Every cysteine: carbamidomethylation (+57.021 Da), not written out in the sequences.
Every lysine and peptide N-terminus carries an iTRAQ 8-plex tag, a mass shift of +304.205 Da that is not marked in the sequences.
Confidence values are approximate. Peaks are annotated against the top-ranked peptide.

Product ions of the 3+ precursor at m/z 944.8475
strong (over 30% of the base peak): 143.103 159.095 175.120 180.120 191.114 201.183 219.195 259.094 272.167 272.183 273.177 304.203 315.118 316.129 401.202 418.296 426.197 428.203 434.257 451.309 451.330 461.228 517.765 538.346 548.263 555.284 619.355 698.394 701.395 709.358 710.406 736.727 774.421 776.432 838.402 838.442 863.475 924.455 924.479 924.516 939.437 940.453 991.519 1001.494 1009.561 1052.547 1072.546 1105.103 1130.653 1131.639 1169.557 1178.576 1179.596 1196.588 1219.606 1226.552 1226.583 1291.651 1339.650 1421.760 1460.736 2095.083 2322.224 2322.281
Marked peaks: 175.120 y1, 272.167 y2, 698.394 y6, 924.479 y8, 1169.557 y10, 1226.583 y11, 1339.650 y12, 838.402 b5, 1052.547 b7, 1196.588 b9, 1178.576 b9-H2O, 1291.651 b10-H2O
Candidates:
1) DAFAETLGSLLALGMNPEAQVQPR (90%)
Modified residues: only the fixed ones | Molecular formula: C117[13C]7H202N33[15N]O39S | Theoretical neutral mass: 2831.4794 Da | Error: +14.5 ppm | Intensity explained: 21% | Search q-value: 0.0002 | Taxon: Arachis hypogaea

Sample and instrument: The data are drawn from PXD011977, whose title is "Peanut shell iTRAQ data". Biological source: Arachis hypogaea. Sample details: run type: fraction series; material: shell; extract: high-pH reversed-phase peptide fraction; itraq channels: mixed treatment conditions. The proteins underwent trypsin digestion. The instrument was TripleTOF 5600.